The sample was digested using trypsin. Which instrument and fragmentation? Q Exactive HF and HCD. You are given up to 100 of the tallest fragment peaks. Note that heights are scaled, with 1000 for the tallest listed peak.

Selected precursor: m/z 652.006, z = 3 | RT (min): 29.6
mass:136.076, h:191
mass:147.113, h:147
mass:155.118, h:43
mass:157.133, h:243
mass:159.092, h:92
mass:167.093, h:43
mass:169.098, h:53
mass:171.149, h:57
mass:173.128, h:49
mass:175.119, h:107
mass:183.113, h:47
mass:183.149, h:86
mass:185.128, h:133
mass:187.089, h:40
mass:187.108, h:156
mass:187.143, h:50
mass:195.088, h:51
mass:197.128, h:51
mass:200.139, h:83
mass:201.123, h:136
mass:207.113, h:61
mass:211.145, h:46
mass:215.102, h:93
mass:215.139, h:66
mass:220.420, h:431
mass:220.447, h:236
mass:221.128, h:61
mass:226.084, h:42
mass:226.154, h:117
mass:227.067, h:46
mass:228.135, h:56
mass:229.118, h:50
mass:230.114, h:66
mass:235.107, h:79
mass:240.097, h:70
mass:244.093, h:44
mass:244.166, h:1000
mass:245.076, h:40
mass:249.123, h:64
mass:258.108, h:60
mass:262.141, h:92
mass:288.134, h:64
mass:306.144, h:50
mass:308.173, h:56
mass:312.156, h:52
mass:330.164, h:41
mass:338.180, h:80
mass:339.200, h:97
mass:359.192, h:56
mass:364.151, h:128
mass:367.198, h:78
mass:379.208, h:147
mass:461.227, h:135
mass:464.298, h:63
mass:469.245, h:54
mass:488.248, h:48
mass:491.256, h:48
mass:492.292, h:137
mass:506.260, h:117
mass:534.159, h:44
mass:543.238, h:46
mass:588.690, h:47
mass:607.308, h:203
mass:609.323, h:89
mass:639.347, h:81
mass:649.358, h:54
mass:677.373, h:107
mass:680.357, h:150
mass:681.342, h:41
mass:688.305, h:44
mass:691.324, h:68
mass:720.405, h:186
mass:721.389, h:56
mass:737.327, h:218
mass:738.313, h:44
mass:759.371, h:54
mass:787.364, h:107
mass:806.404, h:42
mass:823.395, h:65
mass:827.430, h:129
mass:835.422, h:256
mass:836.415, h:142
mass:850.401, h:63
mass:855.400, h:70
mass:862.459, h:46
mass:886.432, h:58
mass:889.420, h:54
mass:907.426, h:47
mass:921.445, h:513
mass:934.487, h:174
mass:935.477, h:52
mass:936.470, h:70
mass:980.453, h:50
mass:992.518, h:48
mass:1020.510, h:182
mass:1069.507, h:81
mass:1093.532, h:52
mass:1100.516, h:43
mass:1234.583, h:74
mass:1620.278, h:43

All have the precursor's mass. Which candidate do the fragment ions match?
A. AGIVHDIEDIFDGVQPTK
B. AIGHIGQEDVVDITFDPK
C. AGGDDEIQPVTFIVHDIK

Answer: B (AIGHIGQEDVVDITFDPK). For the b and y ions, the match counts are 3 for A, 14 for B and 2 for C.

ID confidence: 0.99
Assignments: 147.11 y1, 157.13 a2, 185.13 b2, 226.15 y2-H2O, 244.17 y2, 308.17 IGH internal, 312.16 DIT-H2O internal, 330.16 DIT internal, 359.19 y3, 364.15 TFD internal, 379.21 b4, 461.23 b9^2+, 464.30 a5, 488.25 y4-H2O, 492.29 b5, 506.26 y4, 607.31 y5, 677.37 b7, 835.42 y7, 921.45 b9, 934.49 y8, 992.52 a10, 1020.51 b10